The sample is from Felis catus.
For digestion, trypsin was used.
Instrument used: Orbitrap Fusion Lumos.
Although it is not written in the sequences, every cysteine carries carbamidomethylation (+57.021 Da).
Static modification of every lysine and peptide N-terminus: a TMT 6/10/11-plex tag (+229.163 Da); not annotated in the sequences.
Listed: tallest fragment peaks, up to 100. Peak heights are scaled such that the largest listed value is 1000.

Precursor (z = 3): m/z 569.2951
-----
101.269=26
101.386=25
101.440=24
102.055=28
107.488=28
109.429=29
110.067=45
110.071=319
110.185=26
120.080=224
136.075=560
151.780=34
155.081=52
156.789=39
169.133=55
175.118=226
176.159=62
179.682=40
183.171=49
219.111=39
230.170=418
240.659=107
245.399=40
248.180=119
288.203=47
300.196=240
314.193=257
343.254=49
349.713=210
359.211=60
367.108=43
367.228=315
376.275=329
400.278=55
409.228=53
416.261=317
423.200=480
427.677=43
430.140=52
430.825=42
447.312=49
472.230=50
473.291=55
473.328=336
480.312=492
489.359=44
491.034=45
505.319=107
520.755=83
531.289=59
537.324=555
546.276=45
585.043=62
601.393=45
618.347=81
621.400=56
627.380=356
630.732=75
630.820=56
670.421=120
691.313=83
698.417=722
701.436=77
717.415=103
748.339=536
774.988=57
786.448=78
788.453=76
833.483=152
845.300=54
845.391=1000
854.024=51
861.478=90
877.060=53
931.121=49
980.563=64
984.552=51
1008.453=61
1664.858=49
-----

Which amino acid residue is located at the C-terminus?
That is arginine (R).

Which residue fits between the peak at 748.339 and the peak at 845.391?
The gap is 97.052, which matches proline (P), residue mass 97.053.

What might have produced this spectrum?
HLFAYPGCDAGIR
Posterior probability: 0.99

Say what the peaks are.
110.071	H immonium
120.080	F immonium
136.075	Y immonium
155.081	internal PG
175.118	y(1)
219.111	internal FA
230.170	whole tag
240.659	b(2) 2+
288.203	y(2)
314.193	b(3) 2+
349.713	b(4) 2+
367.228	b(1)
416.261	y(4)
423.200	y(8) 2+
430.140	internal PGCD
480.312	b(2)
531.289	y(5)
627.380	b(3)
670.421	a(4)
691.313	y(6)
698.417	b(4)
748.339	y(7)
833.483	a(5)
845.391	y(8)
861.478	b(5)
1008.453	y(9)

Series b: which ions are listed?
b1, b2, b3, b4 and b5.